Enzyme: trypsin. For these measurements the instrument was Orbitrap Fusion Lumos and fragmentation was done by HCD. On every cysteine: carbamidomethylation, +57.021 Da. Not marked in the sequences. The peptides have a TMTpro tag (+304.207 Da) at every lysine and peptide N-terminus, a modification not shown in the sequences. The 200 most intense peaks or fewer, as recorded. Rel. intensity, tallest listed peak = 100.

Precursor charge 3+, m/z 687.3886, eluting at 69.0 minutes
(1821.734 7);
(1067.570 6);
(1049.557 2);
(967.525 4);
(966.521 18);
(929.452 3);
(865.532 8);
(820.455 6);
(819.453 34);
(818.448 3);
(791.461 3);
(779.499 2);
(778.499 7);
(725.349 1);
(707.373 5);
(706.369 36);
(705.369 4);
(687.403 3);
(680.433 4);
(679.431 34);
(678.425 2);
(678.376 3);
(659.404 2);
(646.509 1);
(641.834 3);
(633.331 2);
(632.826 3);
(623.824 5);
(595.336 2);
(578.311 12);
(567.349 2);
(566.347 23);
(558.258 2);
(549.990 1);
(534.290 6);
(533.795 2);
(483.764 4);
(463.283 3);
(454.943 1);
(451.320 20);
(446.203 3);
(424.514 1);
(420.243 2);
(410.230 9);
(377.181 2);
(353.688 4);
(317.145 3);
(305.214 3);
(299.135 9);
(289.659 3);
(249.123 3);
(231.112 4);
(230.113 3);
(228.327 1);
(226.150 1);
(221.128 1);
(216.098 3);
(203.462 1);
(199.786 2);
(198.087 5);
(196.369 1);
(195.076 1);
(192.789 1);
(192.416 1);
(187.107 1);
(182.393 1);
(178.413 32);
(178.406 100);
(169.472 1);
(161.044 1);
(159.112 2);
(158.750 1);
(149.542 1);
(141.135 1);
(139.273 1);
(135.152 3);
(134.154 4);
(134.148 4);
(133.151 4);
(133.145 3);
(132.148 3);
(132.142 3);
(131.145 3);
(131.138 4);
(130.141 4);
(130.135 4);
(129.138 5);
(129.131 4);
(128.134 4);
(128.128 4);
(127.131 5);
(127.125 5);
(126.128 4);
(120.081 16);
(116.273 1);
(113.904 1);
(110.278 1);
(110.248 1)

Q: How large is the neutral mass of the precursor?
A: First m/z − 1.00728, then × 3: 2059.144 Da.

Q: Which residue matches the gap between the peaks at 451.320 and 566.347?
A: The residue matching the gap of 115.027 is aspartate (D), residue mass 115.027.

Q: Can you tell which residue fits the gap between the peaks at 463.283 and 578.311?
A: The separation is 115.028, consistent with aspartate (D) at residue mass 115.027.

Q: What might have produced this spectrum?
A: SADQLFTQSVLDK, firm, 99%

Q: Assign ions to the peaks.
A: 451.320 [y1+]; 566.347 [y2+]; 679.431 [y3+]; 778.499 [y4+]; 865.532 [y5+]; 463.283 [b2+]; 578.311 [b3+]; 706.369 [b4+]; 819.453 [b5+]; 966.521 [b6+]; 1067.570 [b7+]; 1049.557 [b7-H2O+]; 678.376 [a4+]; 791.461 [a5+]; 159.112 [internal SV-CO]; 187.107 [internal SV]; 198.087 [internal QS-H2O]; 216.098 [internal QS]; 221.128 [internal FT-CO]; 230.113 [internal TQ]; 231.112 [internal FT-H2O]; 249.123 [internal FT]; 299.135 [internal TQS-H2O]; 317.145 [internal TQS]; 377.181 [internal FTQ]; 120.081 [immonium F]; 305.214 [intact tag]; 126.128 [tag reporter]; 127.125 [tag reporter]; 127.131 [tag reporter]; 128.128 [tag reporter]; 128.134 [tag reporter]; 129.131 [tag reporter]; 129.138 [tag reporter]; 130.135 [tag reporter]; 130.141 [tag reporter]; 131.138 [tag reporter]; 131.145 [tag reporter]; 132.142 [tag reporter]; 132.148 [tag reporter]; 133.145 [tag reporter]; 133.151 [tag reporter]; 134.148 [tag reporter]; 134.154 [tag reporter]; 135.152 [tag reporter]; 567.349 [y2+ 13C]; 680.433 [y3+ 13C]; 707.373 [b4+ 13C]; 779.499 [y4+ 13C]; 820.455 [b5+ 13C]; 967.525 [b6+ 13C]

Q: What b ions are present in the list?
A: b2, b3, b4, b5, b6 and b7.

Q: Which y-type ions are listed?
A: y1, y2, y3, y4 and y5.

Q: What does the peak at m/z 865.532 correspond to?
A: mz=865.532; ion=y5+; description=the last 5 residues (SVLDK), charge 1+

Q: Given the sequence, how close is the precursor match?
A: Since the calculated m/z is 687.3888, the error works out to -0.3 ppm.